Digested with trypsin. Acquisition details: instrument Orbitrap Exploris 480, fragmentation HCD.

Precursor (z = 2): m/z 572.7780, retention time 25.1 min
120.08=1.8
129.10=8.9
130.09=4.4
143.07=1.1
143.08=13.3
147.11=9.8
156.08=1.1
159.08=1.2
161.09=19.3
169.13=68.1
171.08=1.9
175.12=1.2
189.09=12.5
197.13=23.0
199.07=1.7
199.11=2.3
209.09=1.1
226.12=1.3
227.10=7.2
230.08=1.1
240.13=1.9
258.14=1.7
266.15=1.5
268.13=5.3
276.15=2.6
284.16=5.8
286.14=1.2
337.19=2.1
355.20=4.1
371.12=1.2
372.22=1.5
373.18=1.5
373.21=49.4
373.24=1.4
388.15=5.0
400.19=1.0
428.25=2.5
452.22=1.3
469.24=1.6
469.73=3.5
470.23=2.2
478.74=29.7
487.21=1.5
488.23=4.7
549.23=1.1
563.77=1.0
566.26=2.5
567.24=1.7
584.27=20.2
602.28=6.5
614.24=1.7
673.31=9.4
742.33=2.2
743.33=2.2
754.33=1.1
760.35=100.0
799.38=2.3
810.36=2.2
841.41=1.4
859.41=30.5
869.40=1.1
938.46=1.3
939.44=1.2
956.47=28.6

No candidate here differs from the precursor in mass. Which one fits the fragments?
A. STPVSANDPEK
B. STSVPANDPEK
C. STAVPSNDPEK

Answer: A
Number of matched b and y ions: 13 for A, 10 for B and 9 for C.

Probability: 0.99
Fragment ions: 760.35 y7; 169.13 internal PV-CO; 373.21 y3; 859.41 y8; 478.74 y9++; 956.47 y9; 197.13 internal PV; 584.27 y5-H2O; 161.09 a2; 189.09 b2; 147.11 y1; 673.31 y6; 129.10 y1-H2O; 227.10 internal PE; 602.28 y5; 284.16 internal PVS; 268.13 b3-H2O; 388.15 internal SAND; 488.23 y4; 130.09 y1-NH3; 355.20 y3-H2O; 469.73 y9-H2O++; 276.15 y2; 199.11 internal TP; 743.33 y7-NH3; 742.33 y7-H2O; 470.23 y4-H2O; 171.08 b2-H2O; 258.14 a3; 469.24 internal PVSAN; 266.15 internal PVS-H2O; 938.46 y9-H2O; 286.14 b3; 939.44 y9-NH3; 159.08 internal SA; 869.40 b9; 230.08 internal ND; 754.33 b8-H2O; 209.09 internal PE-H2O; 563.77 precursor-H2O++